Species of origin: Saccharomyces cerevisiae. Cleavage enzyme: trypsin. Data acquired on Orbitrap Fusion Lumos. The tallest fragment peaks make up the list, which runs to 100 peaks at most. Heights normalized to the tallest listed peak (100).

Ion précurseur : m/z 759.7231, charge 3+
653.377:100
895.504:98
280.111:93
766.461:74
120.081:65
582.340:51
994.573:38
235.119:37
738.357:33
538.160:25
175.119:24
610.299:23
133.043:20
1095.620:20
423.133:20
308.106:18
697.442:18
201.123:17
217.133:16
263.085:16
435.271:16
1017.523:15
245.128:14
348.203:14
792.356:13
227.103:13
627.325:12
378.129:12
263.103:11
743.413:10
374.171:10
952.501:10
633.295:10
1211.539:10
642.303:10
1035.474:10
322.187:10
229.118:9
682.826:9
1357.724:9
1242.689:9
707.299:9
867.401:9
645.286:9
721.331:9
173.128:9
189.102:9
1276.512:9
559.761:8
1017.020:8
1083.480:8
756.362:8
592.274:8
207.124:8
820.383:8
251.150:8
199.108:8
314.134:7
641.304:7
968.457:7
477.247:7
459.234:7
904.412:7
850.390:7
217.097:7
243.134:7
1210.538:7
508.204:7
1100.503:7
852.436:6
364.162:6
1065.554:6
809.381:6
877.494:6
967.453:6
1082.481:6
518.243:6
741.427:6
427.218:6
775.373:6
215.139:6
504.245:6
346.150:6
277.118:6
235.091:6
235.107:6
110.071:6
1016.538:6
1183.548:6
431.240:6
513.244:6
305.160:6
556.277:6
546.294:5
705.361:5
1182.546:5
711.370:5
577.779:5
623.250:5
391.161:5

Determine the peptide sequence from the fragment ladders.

The 3+ precursor ion, m/z 759.7231, has neutral mass 2276.147 Da.

y series from the C-terminal end, starting value H2O + H+ (19.018):
y1 175.119: +156.101 = R
y2 322.187: +147.068 = F
y3 435.271: +113.084 = L/I
y4 582.340: +147.069 = F
y5 653.377: +71.037 = A
y6 766.461: +113.084 = L/I
y7 895.504: +129.043 = E
y8 994.573: +99.069 = V
y9 1095.620: +101.047 = T
y10 1242.689: +147.069 = F
y11 1357.724: +115.035 = D
MH+ exceeds the last y ion by 919.43, corresponding to a gap, not read here

Starting from a proton (1.007), the b series reads from the N-terminus:
b2 245.128: +244.121 = a gap, perhaps F + P, or L/I + M
b3 374.171: +129.043 = E
b? 792.356: +418.185 = a gap, not read here
b? 1035.474: +243.118 = a gap, perhaps D + K, or G + W, or R + S
b? 1182.546: +147.072 = F

The complement of y 1357.724 lies 128.08 from b 792.356: K

These steps get as far as {244.121}E{418.185}KDFTVELAFLFR, leaving the gaps open. I and L are not distinguished.

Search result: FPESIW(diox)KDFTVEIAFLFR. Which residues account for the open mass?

The gap of 244.121 is FP, calculated 244.121.
The gap of 418.185 is SIW(diox), calculated 418.185.
Total: 2276.152 Da calculated, 2276.147 Da from the precursor.

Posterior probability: 0.90
Peaks accounted for:
imm. F 120.081
int(SI-CO) 173.128
y1 175.119
int(PE-CO) 199.108
int(SI) 201.123
int(EI-CO) 215.139
a2 217.133
int(PE) 227.103
int(VE) 229.118
int(DF-CO) 235.107
int(EI) 243.134
b2 245.128
int(DF) 263.103
y2-NH3 305.160
int(PES) 314.134
y2 322.187
b3 374.171
int(PESI) 427.218
y3 435.271
b8++ 518.243
b5-H2O 556.277
y4 582.340
b10-H2O++ 633.295
b10++ 642.303
int(PESIW(diox)) 645.286
y5 653.377
b11-H2O++ 682.826
y12++ 743.413
b12++ 756.362
y6 766.461
b6 792.356
y13++ 852.436
y7-H2O 877.494
y7 895.504
y15++ 952.501
y8 994.573
y16++ 1017.020
y16++ 13C 1017.523
b8 1035.474
y17++ 1065.554
y9 1095.620
b9 1182.546
b9 13C 1183.548
y10 1242.689
y11 1357.724